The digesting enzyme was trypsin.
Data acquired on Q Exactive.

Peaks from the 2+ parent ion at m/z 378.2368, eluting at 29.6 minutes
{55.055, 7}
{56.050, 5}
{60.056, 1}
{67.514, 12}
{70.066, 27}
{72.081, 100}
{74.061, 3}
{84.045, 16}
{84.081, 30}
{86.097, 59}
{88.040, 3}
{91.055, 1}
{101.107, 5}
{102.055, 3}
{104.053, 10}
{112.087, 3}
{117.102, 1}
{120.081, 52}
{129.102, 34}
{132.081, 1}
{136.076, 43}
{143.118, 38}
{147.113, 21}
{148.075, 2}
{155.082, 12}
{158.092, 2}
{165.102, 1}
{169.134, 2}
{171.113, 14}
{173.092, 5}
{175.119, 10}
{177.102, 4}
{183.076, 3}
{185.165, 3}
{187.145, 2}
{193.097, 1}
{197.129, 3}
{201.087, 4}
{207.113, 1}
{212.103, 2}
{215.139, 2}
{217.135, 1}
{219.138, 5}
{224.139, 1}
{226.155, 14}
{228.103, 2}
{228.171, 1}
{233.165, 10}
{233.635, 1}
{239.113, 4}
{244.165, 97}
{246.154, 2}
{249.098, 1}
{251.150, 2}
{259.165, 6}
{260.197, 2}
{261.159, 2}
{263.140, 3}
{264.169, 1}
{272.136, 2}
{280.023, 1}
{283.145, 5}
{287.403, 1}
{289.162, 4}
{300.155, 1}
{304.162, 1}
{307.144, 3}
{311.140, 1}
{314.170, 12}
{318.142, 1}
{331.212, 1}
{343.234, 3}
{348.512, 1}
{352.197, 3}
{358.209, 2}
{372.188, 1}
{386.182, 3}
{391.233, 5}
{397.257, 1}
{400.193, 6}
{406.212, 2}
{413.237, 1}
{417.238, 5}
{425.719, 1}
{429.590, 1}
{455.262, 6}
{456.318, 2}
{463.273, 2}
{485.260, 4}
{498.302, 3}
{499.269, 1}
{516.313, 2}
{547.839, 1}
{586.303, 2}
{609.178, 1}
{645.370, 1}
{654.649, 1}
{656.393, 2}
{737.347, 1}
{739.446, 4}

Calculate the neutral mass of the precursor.
M = (m/z − 1.00728) × 2 = 754.459 Da.

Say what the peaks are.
[(147.113, "y1"), (244.165, "y2"), (343.234, "y3"), (456.318, "y4"), (656.393, "y6"), (171.113, "b2"), (300.155, "b3"), (413.237, "b4"), (129.102, "y1-H2O"), (226.155, "y2-H2O"), (143.118, "a2"), (169.134, "int. VP-CO"), (173.092, "int. AE-CO"), (183.076, "int. AE-H2O"), (197.129, "int. VP"), (201.087, "int. AE"), (314.170, "int. AEL"), (70.066, "imm. P"), (72.081, "imm. V"), (84.045, "imm. E-H2O"), (84.081, "imm. K-NH3"), (86.097, "imm. L/I"), (101.107, "imm. K"), (102.055, "imm. E")]

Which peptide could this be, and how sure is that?
  VAELVPK - secure

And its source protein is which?
Signal recognition particle 19 kDa protein (LOC112279314, A0A2K1KV03, Physcomitrium patens), residues 103 to 109.

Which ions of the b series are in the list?
b2, b3 and b4.

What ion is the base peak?
m/z 72.081 is identified as imm. V, representing the immonium ion of valine.

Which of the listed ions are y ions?
y1, y2, y3, y4 and y6.